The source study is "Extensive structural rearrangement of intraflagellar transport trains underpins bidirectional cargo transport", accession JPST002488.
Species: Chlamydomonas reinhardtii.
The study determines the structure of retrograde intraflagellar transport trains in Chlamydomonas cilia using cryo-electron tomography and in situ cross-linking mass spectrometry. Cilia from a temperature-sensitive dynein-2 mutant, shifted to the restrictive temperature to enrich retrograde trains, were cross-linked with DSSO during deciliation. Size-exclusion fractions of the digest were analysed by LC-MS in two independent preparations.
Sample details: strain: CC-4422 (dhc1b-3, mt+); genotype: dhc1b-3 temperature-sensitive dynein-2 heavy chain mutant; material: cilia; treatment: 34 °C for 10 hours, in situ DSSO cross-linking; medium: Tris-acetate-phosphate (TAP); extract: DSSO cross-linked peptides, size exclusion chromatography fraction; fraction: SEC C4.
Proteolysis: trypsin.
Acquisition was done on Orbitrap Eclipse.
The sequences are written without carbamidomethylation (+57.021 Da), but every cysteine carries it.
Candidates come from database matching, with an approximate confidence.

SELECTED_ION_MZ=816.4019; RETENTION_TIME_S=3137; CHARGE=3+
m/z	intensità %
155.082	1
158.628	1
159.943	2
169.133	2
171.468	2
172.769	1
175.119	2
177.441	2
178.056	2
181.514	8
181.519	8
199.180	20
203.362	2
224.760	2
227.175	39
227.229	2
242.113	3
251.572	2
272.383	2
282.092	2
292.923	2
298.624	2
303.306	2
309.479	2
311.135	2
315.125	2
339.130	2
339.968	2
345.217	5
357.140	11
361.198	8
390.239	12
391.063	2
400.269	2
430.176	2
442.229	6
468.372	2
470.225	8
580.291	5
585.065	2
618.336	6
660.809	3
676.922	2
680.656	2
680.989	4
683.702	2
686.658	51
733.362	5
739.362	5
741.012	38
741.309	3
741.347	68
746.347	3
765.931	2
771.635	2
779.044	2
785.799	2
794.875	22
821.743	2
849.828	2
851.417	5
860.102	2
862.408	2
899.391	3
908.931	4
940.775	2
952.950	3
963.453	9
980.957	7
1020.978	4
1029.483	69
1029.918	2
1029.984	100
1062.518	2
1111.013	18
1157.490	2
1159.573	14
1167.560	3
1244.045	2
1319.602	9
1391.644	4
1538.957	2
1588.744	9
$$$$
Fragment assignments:
175.119	y1
361.198	y2
618.336	y4
733.362	y5
862.408	y6
963.453	y7
1062.518	y8
1159.573	y9
580.291	y9^2
1319.602	y10
746.347	y12^2
1588.744	y13
794.875	y13^2
851.417	y14^2
908.931	y15^2
980.957	y17^2
1029.483	y18^2
686.658	y18^3
1111.013	y19^2
741.012	y19^3
1167.560	y20^2
227.175	b2
390.239	b3
1020.978	y18-NH3^2
199.180	a2
155.082	PG internal
242.113	PGS internal
357.140	PGSD internal
430.176	PTAC internal
470.225	PGSDL internal
741.347	y19^3 iso1
1029.984	y18^2 iso1
Possible sequences: {"ILYPGSDLPTACPVTEDKEWR": "99%"}
Mods: only the fixed ones | Formula: C109H167N27O35S | Error: +0.0 ppm | Backbone bonds with an ion: 17 of 20 | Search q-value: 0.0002 | Protein match: Sucrose phosphatase-like domain-containing protein (CHLRE_09g396500v5, A0A2K3DD66) | Protein's organism: Chlamydomonas reinhardtii | Order taken from the database: G5-S6, T10-A11, K18-E19